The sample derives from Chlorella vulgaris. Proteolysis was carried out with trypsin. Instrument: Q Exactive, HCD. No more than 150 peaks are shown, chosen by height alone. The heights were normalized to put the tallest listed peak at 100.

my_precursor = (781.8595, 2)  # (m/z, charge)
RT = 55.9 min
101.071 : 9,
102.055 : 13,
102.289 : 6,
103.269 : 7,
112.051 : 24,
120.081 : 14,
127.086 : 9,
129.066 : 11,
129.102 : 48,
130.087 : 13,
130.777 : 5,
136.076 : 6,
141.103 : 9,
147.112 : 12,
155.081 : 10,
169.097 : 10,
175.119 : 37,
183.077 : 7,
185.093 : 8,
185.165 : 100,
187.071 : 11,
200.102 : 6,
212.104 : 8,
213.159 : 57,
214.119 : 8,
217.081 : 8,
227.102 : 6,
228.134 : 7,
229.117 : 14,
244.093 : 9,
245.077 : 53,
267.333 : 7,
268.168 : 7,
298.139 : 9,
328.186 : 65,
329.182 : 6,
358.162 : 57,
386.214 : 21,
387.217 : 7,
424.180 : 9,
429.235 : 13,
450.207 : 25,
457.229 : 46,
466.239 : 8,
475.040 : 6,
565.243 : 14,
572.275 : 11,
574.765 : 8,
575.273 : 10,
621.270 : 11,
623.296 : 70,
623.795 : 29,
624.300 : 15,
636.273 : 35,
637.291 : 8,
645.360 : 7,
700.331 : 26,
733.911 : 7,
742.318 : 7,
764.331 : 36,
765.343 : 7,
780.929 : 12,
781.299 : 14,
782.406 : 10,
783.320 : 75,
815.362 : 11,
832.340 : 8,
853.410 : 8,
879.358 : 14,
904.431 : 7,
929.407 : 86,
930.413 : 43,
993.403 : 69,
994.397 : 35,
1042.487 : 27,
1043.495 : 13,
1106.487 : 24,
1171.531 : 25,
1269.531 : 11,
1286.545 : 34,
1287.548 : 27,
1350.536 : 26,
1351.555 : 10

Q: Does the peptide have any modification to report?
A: Yes. The peptide carries the following: oxidation on M12.

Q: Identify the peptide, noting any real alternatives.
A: VLDEINDQADQM[+15.9949]R (secure, 99%)

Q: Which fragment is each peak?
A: 101.071 immonium Q; 102.055 immonium E; 175.119 y1; 185.165 a2; 213.159 b2; 328.186 b3; 358.162 internal-LDE; 386.214 y3-64; 387.217 y3-64 isotope; 429.235 a4; 450.207 y3; 457.229 b4; 565.243 y4; 572.275 y5-64; 636.273 y5; 700.331 y6-64; 764.331 y6; 815.362 y7-64; 879.358 y7; 929.407 y8-64; 930.413 y8-64 isotope; 993.403 y8; 1042.487 y9-64; 1043.495 y9-64 isotope; 1106.487 y9; 1171.531 y10-64; 1350.536 y11